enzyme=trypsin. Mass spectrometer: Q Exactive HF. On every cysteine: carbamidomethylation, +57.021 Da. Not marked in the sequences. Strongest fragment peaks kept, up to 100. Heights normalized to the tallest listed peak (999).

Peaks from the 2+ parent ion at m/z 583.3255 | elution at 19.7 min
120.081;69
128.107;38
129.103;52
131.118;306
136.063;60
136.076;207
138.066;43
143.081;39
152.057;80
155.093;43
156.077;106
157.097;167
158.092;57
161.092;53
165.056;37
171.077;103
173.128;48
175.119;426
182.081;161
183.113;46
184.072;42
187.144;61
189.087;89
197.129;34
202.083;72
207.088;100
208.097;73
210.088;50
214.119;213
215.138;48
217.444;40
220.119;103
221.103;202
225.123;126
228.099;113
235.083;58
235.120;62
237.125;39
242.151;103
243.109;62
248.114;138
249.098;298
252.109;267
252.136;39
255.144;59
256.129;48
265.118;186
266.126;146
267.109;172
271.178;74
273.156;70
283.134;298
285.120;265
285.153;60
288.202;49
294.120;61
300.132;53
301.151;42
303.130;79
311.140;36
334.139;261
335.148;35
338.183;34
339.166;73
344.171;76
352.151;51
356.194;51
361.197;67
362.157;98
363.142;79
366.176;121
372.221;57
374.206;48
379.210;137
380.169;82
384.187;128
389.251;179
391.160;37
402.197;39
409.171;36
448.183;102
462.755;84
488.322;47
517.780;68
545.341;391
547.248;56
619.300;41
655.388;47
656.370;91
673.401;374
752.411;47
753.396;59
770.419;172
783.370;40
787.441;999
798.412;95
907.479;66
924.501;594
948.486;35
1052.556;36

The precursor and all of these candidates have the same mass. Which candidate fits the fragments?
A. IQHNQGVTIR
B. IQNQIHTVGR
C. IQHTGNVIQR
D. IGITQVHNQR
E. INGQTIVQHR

A, that is, IQHNQGVTIR. How many b and y ions match? 12 for A, 6 for B, 7 for C, 2 for D and 3 for E.

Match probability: 99%
Fragment ions:
158.092 → y1-NH3
175.119 → y1
225.123 → b2-NH3
242.151 → b2
271.178 → y2-NH3
288.202 → y2
300.132 → int NQG
361.197 → b3-H2O
372.221 → y3-NH3
379.210 → b3
380.169 → int QHN
389.251 → y3
462.755 → y8²⁺
488.322 → y4
517.780 → y9-H2O²⁺
545.341 → y5
655.388 → y6-H2O
656.370 → y6-NH3
673.401 → y6
770.419 → y7-NH3
787.441 → y7
907.479 → y8-NH3
924.501 → y8
1052.556 → y9